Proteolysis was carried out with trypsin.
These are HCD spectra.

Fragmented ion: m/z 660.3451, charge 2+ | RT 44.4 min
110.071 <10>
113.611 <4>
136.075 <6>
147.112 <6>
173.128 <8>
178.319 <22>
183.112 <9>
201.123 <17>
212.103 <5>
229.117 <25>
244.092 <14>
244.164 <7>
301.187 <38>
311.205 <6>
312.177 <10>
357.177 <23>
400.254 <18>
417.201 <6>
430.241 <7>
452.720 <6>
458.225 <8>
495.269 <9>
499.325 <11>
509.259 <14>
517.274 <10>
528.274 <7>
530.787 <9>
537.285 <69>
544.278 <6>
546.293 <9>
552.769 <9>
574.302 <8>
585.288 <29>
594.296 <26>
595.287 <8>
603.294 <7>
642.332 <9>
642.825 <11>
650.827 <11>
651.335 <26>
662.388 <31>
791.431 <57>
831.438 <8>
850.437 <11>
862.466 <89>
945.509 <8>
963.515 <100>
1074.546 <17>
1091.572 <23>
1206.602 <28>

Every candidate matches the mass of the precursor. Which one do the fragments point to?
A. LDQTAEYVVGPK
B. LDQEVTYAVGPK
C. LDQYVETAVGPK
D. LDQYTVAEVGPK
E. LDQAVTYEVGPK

The peptide is LDQTAEYVVGPK (A). Matched b and y ion counts: 15 for A, 11 for B, 10 for C, 10 for D and 10 for E.

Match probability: 99%
Peak assignments:
Y immonium 136.075
y1 147.112
a2 201.123
b2 229.117
internal-DQ 244.092
y2 244.164
y3 301.187
b3 357.177
y4 400.254
b4 458.225
y5 499.325
y10-18(2+) 537.285
y10(2+) 546.293
y11-17(2+) 595.287
precursor-18(2+) 651.335
y6 662.388
y7 791.431
y8 862.466
y9-18 945.509
y9 963.515
y10-17 1074.546
y10 1091.572
y11 1206.602